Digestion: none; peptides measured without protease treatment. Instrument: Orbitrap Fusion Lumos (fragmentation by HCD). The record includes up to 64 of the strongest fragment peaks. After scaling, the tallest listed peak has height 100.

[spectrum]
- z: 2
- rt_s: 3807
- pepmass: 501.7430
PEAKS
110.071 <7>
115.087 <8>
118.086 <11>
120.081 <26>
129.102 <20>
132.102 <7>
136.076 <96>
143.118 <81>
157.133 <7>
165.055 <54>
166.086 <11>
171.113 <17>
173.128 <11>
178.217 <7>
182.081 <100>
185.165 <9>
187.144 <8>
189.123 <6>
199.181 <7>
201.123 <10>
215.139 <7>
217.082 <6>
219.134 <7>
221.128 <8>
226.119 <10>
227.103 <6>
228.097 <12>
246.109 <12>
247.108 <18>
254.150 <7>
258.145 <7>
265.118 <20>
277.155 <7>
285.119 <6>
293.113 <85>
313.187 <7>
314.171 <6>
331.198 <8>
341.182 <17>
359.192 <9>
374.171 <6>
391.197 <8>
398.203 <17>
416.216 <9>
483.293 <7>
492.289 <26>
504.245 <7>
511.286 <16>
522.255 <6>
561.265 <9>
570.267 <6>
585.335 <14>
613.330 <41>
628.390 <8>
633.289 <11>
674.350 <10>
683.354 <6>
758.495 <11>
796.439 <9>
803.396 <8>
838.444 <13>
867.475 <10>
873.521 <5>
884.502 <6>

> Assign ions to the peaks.
y1 at 182.081, Y immonium at 136.076, y2-H2O at 293.113, a2 at 143.118, b5-H2O at 398.203, b2 at 171.113, b6-H2O at 511.286, internal SGT at 246.109, internal SGT-H2O at 228.097, internal IS-CO at 173.128, internal IS at 201.123, b7-H2O at 674.350, internal ISGT at 359.192, b5 at 416.216, b8-H2O at 803.396, internal TI-CO at 187.144, internal TI at 215.139, internal IY at 277.155, b3 at 258.145

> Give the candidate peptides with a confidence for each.
GISGTIYEY
Reliability: 95%

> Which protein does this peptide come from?
Glutathione peroxidase 3 (GPX3, P22352), residues 35 to 43.